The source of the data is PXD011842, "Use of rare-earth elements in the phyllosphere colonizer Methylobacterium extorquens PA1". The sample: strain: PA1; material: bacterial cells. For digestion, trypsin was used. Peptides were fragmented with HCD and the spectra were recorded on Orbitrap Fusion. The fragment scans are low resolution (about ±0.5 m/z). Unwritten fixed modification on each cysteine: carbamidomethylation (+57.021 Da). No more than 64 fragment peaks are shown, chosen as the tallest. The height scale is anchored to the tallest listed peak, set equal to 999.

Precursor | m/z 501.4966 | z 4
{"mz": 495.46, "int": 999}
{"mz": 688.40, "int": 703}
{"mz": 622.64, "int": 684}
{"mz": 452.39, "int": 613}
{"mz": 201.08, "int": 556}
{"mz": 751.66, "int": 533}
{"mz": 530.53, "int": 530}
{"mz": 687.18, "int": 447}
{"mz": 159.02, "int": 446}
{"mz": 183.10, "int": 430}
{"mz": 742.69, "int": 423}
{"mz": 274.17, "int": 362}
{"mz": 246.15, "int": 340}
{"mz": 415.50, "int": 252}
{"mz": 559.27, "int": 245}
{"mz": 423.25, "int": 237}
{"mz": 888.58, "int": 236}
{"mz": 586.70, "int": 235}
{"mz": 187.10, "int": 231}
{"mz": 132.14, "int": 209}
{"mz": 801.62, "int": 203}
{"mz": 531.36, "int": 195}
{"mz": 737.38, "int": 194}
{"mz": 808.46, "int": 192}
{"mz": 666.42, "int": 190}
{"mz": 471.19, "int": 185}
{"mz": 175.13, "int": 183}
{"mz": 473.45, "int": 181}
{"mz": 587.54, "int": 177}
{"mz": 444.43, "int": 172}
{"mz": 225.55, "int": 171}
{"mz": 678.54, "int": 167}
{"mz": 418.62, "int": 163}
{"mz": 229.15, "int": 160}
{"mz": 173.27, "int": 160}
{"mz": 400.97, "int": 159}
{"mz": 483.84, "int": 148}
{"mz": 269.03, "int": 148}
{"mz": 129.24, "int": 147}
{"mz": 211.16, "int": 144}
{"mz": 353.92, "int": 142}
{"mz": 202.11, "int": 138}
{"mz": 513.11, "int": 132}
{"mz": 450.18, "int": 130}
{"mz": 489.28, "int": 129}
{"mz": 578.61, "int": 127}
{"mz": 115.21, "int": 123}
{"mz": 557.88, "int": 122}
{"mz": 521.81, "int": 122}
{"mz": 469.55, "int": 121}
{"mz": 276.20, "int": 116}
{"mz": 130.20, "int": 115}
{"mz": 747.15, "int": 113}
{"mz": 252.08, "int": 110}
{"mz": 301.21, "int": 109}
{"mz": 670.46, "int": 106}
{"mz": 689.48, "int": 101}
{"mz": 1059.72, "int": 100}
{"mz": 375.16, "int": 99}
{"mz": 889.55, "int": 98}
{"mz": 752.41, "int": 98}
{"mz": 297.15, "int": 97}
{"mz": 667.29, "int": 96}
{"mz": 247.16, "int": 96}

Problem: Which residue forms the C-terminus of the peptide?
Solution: The residue is arginine (R).

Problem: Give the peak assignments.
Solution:
159.02	immonium W
175.13	y1
201.08	a2
211.16	b2-18
229.15	b2
415.50	y11^3
450.18	y3
473.45	y8^2
530.53	y9^2
622.64	y11^2
666.42	y5
667.29	y5+i
687.18	y12^2
737.38	y6
751.66	y13^2
808.46	y7
1059.72	y9

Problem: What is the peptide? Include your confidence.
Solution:
- EVSWEEAINHAASEFKR | 0.99

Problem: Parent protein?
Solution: Formate dehydrogenase subunit alpha (BK022_05315, A0A1S1P3A3), residues 315 to 331 (shared; other genes: 1).